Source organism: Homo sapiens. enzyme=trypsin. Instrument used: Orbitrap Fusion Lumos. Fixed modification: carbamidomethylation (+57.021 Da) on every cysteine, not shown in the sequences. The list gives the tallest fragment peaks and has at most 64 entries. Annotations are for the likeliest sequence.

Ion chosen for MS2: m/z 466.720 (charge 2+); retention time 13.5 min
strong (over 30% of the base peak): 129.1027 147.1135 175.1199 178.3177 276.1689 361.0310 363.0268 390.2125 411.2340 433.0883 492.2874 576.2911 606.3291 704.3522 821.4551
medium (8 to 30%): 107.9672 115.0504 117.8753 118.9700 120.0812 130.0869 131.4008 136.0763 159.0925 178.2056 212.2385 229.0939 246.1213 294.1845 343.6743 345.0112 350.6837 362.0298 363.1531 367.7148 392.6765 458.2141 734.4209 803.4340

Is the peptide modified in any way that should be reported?
No, nothing to report.

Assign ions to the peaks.
175.1199 y1
276.1689 y2
390.2125 y3
576.2911 y4
704.3522 y5
115.0504 b2
229.0939 b3
343.6743 y5-H2O^2
458.2141 prec-NH3^2
159.0925 imm(W)

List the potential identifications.
- GGNQWNTR (confidence 99%)

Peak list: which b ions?
b2 and b3.